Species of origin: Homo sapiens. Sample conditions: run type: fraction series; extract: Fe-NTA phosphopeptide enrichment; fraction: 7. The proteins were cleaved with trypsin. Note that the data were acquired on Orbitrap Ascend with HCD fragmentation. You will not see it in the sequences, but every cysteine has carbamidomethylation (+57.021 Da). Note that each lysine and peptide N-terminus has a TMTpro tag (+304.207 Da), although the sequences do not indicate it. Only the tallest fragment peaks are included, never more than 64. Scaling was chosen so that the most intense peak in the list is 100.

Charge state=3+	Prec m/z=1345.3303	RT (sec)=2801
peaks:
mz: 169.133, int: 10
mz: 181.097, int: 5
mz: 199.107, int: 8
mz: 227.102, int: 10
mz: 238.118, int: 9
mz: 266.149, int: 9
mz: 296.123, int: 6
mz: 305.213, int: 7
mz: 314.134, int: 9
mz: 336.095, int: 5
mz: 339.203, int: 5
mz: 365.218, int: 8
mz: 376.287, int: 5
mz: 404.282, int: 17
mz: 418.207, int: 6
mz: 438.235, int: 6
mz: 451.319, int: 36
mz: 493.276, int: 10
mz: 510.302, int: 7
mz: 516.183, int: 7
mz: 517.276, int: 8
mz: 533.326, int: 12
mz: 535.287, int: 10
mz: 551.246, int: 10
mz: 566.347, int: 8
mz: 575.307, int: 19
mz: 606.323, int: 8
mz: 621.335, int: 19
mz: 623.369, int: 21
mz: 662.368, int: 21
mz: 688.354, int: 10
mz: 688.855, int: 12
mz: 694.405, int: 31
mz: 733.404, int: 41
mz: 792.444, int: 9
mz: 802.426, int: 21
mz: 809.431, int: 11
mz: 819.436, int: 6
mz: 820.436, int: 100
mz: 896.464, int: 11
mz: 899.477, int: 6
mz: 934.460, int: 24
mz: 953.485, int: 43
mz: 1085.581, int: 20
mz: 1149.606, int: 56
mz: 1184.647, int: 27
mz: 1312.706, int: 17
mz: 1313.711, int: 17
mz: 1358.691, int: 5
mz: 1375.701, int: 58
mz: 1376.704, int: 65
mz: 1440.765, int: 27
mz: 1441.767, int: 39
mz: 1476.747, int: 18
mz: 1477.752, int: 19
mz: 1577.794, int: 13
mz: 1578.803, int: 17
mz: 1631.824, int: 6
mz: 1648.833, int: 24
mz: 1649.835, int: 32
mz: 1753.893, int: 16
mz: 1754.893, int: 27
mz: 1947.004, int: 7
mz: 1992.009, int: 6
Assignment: VEEASPPAVQQPTDPAS(ph)PTVATTPEPVGSDAGDK
Est. probability: 90%
Other possibilities: VEEASPPAVQQPTDPASPT(ph)VATTPEPVGSDAGDK [10%]
The doubt is over which residue is modified.
Molecular formula: C158[13C]14H276N39[15N]4O65P | Calculated mass: 4032.9702 Da | Protein match: DNA (cytosine-5)-methyltransferase 3A (DNMT3A, Q9Y6K1) | Observed mass: 4032.969 Da
Labelled peaks, assuming the first: y1 (451.319), y2 (566.347), y3 (623.369), y4 (694.405), y5 (809.431), y6 (896.464), y7 (953.485), y9 (1149.606), y9^2 (575.307), y11 (1375.701), y11^2 (688.354), y12 (1476.747), y13 (1577.794), y14 (1648.833), b1 (404.282), b2 (533.326), b3 (662.368), b4 (733.404), b5 (820.436), b8 (1085.581), b9 (1184.647), b10 (1312.706), b11 (1440.765), b14 (1753.893), b5-H2O (802.426), b6-H2O (899.477), a1 (376.287), a5 (792.444), int. PT-H2O (181.097), int. PT (199.107), int. PE (227.102), int. PPA (266.149), int. PTD-H2O (296.123), int. PTD (314.134), int. PAS(ph) (336.095), int. PPAV (365.218), int. PPAVQ (493.276), int. PPAVQQ (621.335), whole tag (305.213), y11^2+i (688.855), b10+i (1313.711), y11+i (1376.704), b11+i (1441.767), y12+i (1477.752), y13+i (1578.803), y14+i (1649.835), b14+i (1754.893)